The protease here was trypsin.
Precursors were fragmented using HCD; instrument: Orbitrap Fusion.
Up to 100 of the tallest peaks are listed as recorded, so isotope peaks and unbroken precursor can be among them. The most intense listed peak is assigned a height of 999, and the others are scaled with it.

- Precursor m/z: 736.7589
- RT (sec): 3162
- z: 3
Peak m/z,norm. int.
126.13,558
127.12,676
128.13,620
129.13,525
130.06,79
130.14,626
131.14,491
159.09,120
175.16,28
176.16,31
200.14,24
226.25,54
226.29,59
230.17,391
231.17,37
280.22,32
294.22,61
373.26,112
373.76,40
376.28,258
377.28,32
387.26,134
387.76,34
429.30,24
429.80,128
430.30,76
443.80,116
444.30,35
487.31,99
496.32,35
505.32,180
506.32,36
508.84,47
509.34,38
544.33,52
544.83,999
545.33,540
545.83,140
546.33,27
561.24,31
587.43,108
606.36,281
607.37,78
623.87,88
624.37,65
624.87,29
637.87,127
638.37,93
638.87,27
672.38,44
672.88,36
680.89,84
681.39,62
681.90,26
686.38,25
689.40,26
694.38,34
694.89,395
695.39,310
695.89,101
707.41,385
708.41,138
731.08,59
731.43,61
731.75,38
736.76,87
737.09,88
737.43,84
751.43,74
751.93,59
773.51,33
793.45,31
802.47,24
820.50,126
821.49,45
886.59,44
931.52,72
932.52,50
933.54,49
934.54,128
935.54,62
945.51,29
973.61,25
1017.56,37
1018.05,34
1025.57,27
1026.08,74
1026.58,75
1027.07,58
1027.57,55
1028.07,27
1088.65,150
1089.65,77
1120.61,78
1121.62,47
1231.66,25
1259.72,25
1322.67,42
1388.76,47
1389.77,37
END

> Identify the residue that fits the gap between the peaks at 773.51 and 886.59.
Peak-to-peak difference 113.08; matches leucine or isoleucine (L/I), residue mass 113.08.

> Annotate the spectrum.
y1 +K[TMT6plex]	376.28
y2 +E	505.32
y3 +T	606.36
y4 +T	707.41
y5 +L	820.50
y6 +N	934.54
y7 +W	1120.61
y9 +SD	1322.67
b1 +[TMT6plex]-K[TMT6plex]	587.43
b1^2	294.22
b2 +W	773.51
b2^2	387.26
b3 +I	886.59
b3^2	443.80
b4 +S	973.61
b4^2	487.31
b5 +D	1088.65
b5^2	544.83
b6^2 +W	637.87
b7 +N	1388.76
b7^2	694.89
b8^2 +L	751.43
y4-18	689.40
precursor-17^3	731.08
precursor^3	736.76
W immonium	159.09
whole tag	230.17
tag reporter	126.13
tag reporter	127.12
tag reporter	128.13
tag reporter	129.13
tag reporter	130.14
tag reporter	131.14
whole tag M+1	231.17
y1 M+1	377.28
b2^2 M+1	387.76
b3^2 M+1	444.30
y2 M+1	506.32
b5^2 M+1	545.33
b5^2 M+2	545.83
b5^2 M+3	546.33
y3 M+1	607.37
b6^2 M+1	638.37
b6^2 M+2	638.87
b7^2 M+1	695.39
b7^2 M+2	695.89
y4 M+1	708.41
precursor^3 M+1	737.09
precursor^3 M+2	737.43
b8^2 M+1	751.93
y6 M+1	935.54
b5 M+1	1089.65
y7 M+1	1121.62
b7 M+1	1389.77

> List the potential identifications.
1) [TMT6plex]-K[TMT6plex]WISDWNLTTEK[TMT6plex]: firm

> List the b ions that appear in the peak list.
b1, b2, b3, b4, b5, b6, b7 and b8.

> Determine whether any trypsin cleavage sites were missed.
n = 1; after K1.